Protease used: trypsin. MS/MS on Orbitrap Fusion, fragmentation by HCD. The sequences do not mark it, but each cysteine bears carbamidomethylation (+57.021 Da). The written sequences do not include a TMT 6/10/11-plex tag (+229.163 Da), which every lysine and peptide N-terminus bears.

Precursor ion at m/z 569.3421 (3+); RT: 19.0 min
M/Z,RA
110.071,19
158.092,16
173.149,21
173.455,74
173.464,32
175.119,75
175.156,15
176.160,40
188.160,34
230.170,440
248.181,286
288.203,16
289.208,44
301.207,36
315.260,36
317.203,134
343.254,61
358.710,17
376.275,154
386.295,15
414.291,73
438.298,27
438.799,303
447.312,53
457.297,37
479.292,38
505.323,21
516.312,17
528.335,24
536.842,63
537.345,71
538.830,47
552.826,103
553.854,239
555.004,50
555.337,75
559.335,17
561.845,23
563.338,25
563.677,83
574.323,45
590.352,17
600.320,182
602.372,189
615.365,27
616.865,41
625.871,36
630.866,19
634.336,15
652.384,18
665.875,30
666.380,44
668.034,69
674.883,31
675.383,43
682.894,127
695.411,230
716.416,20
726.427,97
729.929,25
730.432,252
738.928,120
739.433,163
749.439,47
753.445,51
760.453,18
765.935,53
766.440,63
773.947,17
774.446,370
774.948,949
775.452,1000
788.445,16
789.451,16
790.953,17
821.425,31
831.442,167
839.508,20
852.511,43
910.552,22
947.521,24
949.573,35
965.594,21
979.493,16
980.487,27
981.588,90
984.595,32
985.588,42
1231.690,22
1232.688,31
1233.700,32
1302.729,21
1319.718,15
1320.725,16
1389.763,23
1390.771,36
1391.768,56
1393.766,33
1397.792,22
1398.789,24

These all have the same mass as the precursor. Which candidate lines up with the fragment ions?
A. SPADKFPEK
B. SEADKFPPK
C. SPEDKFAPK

It is A, SPADKFPEK. The number of matched b and y ions is 11 for A, 5 for B and 5 for C.

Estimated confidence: 0.99
Fragment assignments:
376.275,y1
505.323,y2
602.372,y3
749.439,y4
553.854,y5²⁺
695.411,y8²⁺
317.203,b1
600.320,b4
479.292,b5²⁺
552.826,b6²⁺
665.875,b8²⁺
289.208,a1
457.297,a3
563.338,p-H2O³⁺
230.170,tag ion
666.380,b8²⁺ 13C